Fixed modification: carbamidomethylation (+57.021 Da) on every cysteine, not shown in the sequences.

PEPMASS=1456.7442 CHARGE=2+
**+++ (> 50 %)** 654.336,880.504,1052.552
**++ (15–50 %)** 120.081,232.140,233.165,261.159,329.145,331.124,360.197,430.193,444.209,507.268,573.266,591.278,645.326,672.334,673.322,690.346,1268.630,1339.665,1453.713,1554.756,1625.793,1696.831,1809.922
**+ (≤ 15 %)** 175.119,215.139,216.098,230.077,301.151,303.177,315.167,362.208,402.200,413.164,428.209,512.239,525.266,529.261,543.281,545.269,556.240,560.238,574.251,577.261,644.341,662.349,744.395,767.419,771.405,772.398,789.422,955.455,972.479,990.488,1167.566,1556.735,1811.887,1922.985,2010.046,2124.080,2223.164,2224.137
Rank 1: FLTNDVVNSILAATNATDGDLIFFGAGR (0.99)
Chemical formula: C130H202N34O42
Monoisotopic mass: 2911.4716 Da
Precursor mass error: +0.8 ppm
Cleavages seen: 24 of 27
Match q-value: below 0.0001
Peak annotations: immonium F at 120.081 | y1 at 175.119 | internal LT at 215.139 | internal TN at 216.098 | internal ND at 230.077 | y2 at 232.140 | a2 at 233.165 | b2 at 261.159 | internal VNS at 301.151 | y3 at 303.177 | internal NSI at 315.167 | internal NDV at 329.145 | internal TND at 331.124 | y4 at 360.197 | b3 at 362.208 | internal TNDV at 430.193 | internal LTND at 444.209 | y5 at 507.268 | b5-18 at 573.266 | b5-17 at 574.251 | b5 at 591.278 | y6 at 654.336 | a6 at 662.349 | b6-18 at 672.334 | b6-17 at 673.322 | b6 at 690.346 | y7 at 767.419 | b7-18 at 771.405 | b7-17 at 772.398 | b7 at 789.422 | y8 at 880.504 | b9-18 at 972.479 | b9 at 990.488 | y10 at 1052.552 | y11 at 1167.566 | y12 at 1268.630 | y13 at 1339.665 | y14 at 1453.713 | y15 at 1554.756 | y16 at 1625.793 | y17 at 1696.831 | y18 at 1809.922 | y19 at 1922.985 | y20 at 2010.046 | y21 at 2124.080 | y22 at 2223.164

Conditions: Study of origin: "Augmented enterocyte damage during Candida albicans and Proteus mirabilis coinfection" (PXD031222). Species in the dataset: Candida albicans and Proteus mirabilis HI4320. The study asks why coinfection of enterocytes with Candida albicans and Proteus mirabilis causes more host cell damage than either microbe alone. For proteomics, P. mirabilis was grown in plain cell culture medium (KBM) or in Candida-conditioned KBM (CCM) for 5 h. Bacterial pellets (proteome) and supernatants (secretome) were analysed to compare hemolysin HpmA abundance. Experimental condition: strain: HI4320; medium: KBM cell culture medium; treatment: none (unconditioned medium); time: 5 h. Protease used: trypsin. The mass spectrometer was Q Exactive HF.